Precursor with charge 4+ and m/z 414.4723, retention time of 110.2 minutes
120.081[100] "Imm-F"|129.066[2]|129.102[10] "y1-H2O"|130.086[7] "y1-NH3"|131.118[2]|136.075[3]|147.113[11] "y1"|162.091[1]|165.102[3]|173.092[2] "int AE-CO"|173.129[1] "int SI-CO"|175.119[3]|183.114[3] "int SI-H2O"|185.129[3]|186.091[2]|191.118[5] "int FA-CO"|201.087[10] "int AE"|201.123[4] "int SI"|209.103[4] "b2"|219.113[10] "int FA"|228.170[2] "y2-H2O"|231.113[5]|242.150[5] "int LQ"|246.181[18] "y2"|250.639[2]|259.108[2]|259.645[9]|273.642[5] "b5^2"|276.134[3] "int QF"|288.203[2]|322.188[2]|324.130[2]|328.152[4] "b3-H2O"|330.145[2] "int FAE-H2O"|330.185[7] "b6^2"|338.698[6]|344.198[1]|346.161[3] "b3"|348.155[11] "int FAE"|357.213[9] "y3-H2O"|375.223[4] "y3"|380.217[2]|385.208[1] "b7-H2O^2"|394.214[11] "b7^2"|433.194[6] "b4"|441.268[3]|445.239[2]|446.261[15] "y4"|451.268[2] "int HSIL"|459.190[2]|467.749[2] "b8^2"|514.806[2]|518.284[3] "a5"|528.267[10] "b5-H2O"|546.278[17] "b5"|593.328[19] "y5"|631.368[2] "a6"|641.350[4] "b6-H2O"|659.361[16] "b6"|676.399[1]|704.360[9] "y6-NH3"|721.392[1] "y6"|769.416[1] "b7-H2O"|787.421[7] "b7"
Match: HAHSILQFQFAEVK (0.99)
PTMs: none
Error: -1.6 ppm
Bonds covered: 12 of 13
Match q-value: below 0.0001
Source protein: Leucine-rich repeat flightless-interacting protein 1 (Lrrfip1, Q3UZ39)
Organism: Mus musculus
Precursor neutral mass: 1653.860 Da

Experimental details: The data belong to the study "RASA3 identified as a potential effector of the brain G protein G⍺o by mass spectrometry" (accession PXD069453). This sample is of Mus musculus origin. The sample: material: whole brain lysate immunoprecipitate; treatment: anti-Gαo IP, GTPγS; dose: 100 µM nucleotide; extract: gel plug in-gel tryptic digest. Digested with trypsin. Acquired on Q Exactive Plus.